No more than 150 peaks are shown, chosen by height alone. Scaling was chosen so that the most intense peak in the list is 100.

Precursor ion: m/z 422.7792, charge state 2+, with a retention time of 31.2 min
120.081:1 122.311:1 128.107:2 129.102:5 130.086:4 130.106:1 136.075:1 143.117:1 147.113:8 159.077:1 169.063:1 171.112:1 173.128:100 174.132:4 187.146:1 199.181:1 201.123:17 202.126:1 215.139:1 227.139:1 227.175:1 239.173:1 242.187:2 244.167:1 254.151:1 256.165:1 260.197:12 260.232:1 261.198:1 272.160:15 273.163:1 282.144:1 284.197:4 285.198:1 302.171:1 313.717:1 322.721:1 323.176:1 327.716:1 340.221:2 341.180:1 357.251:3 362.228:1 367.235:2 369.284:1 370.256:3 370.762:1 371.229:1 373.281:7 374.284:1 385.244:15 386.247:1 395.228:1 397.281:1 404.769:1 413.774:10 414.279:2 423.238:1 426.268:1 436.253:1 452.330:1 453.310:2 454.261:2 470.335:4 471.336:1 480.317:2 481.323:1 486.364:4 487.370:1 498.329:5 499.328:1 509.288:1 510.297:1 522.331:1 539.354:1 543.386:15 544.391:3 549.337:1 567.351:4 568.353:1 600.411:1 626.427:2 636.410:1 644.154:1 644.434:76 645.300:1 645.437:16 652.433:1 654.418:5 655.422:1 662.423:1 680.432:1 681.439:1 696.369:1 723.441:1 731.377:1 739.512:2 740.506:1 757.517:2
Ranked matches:
1. SLTGLLLK (confidence 99%)
Modifications: none; Theoretical neutral mass: 843.5430 Da; Precursor mass error: +1.1 ppm; Backbone bonds with an ion: 7 of 7; Organism: Akkermansia muciniphila; Precursor neutral mass: 843.544 Da; Order not fixed by the main ion series: none
Matched peaks:
147.11	y(1) +K
260.20	y(2) +L
373.28	y(3) +L
486.36	y(4) +L
543.39	y(5) +G
644.43	y(6) +T
322.72	y(6)²⁺
757.52	y(7) +L
201.12	b(2) +SL
302.17	b(3) +T
129.10	y(1)-H2O
130.09	y(1)-NH3
242.19	y(2)-H2O
626.43	y(6)-H2O
313.72	y(6)-H2O²⁺
739.51	y(7)-H2O
370.26	y(7)-H2O²⁺
341.18	b(4)-H2O
454.26	b(5)-H2O
567.35	b(6)-H2O
680.43	b(7)-H2O
173.13	a(2)
413.77	parent-H2O²⁺
143.12	int GL-CO
159.08	int TG
171.11	int GL
187.15	int LT-CO
199.18	int LL-CO
215.14	int LT
227.18	int LL
254.15	int LTG-H2O
272.16	int LTG
284.20	int GLL
385.24	int LTGL
397.28	int GLLL
130.11	y(1)-H2O iso1
174.13	a(2) iso1
202.13	b(2) iso1
261.20	y(2) iso1
273.16	int LTG iso1
285.20	int GLL iso1
374.28	y(3) iso1
386.25	int LTGL iso1
414.28	parent-H2O²⁺ iso1
487.37	y(4) iso1
544.39	y(5) iso1
568.35	b(6)-H2O iso1
645.44	y(6) iso1
681.44	b(7)-H2O iso1

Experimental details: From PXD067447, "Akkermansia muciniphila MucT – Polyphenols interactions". Biological source: Akkermansia muciniphila ATCC BAA-835. Recorded for this sample: strain: MucT (ATCC BAA-835); material: cells; medium: basal medium; treatment: vehicle control; time: 12 h. The proteins underwent trypsin digestion. The fragmentation method was HCD, and the measurements were made on Orbitrap Exploris 480.